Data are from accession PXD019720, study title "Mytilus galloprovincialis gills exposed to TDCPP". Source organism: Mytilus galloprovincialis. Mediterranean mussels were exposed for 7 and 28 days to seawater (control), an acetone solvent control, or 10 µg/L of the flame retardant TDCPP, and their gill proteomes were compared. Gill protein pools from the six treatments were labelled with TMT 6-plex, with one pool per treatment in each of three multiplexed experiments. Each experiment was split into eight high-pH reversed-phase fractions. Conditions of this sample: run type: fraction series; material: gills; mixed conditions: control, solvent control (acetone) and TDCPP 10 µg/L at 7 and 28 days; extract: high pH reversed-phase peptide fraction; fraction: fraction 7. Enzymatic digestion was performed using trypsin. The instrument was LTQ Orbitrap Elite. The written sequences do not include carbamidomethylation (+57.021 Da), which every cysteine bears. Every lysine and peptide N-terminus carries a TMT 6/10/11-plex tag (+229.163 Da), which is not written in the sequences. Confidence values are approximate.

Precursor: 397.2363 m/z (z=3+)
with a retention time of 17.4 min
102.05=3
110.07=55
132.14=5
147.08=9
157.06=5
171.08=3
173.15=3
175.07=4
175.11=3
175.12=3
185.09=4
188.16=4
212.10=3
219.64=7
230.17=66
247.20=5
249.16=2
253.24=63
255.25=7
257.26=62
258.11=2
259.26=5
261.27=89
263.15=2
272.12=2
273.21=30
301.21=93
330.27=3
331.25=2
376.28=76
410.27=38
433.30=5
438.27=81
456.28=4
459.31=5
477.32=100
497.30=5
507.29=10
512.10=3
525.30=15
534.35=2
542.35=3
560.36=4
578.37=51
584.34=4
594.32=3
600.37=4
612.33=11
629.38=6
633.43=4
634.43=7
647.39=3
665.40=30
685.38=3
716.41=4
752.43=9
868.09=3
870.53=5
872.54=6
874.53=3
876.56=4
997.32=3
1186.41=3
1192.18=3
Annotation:
| m/z | ion |
|---|---|
| 376.28 | y1 +K |
| 477.32 | y2 +T |
| 578.37 | y3 +T |
| 665.40 | y4 +S |
| 752.43 | y5 +S |
| 301.21 | b1 +A |
| 438.27 | b2 +H |
| 219.64 | b2^2 |
| 525.30 | b3 +S |
| 263.15 | b3^2 |
| 612.33 | b4 +S |
| 459.31 | y2-18 |
| 560.36 | y3-18 |
| 647.39 | y4-18 |
| 507.29 | b3-18 |
| 594.32 | b4-18 |
| 273.21 | a1 |
| 410.27 | a2 |
| 497.30 | a3 |
| 584.34 | a4 |
| 147.08 | int. SS-28 |
| 157.06 | int. SS-18 |
| 175.07 | int. SS |
| 110.07 | imm(H) |
| 230.17 | whole tag |
Suggested sequence: AHSSTTK, probability 0.99
Mods: only the fixed ones | Formula: C45[13C]8H90N12[15N]2O16 | Theoretical neutral mass: 1188.6868 Da | Precursor mass error: +0.2 ppm | Matched intensity: 67% | Bond coverage: 6 of 6 | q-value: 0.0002 | From protein: Syntaxin-7 (MGAL_10B058403, A0A8B6EA65) | Position in protein: 142-148 | Residues the ladder does not order: none